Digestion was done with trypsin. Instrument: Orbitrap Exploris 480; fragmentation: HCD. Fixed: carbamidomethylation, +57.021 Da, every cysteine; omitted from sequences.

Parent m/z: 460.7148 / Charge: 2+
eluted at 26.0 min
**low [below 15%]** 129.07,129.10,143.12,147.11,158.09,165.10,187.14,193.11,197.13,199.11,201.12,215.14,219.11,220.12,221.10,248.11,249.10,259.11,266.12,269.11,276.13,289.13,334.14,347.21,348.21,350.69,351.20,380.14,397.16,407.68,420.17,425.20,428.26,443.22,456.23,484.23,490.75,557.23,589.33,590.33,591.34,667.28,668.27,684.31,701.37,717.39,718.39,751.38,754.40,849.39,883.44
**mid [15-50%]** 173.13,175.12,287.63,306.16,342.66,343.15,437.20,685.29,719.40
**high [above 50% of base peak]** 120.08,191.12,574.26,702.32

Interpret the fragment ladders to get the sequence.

Converting the precursor at m/z 460.7148 (2+) to neutral mass gives 919.415 Da.

y series (read from the C-terminus; start 19.018, water plus a proton):
y1 175.12: +156.10 = R
y2 306.16: +131.04 = M
y3 437.20: +131.04 = M
y4 574.26: +137.06 = H
y5 702.32: +128.06 = Q
y6 849.39: +147.07 = F
Going from the last y ion to the whole peptide (MH+): 71.03 = A

b ions in order from the N-terminus, measured from a proton (1.007):
b2 219.11: +218.10 = a gap consistent with A + F
b4 484.23: +265.12 = a gap consistent with H + Q
Mass difference, last b ion to MH+ minus H2O: 418.18 = an unassigned stretch

The sequence assigned to this spectrum is AFQHMMR, and its computed mass is 919.416 Da.

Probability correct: 99%
Interpreted peaks:
175.12,y1
306.16,y2
437.20,y3
574.26,y4
287.63,y4++
702.32,y5
849.39,y6
425.20,y6++
219.11,b2
484.23,b4
158.09,y1-NH3
289.13,y2-NH3
420.17,y3-NH3
557.23,y4-NH3
685.29,y5-NH3
343.15,y5-NH3++
191.12,a2
456.23,a4
266.12,internal QH
269.11,internal HM
276.13,internal FQ
397.16,internal QHM
120.08,immonium F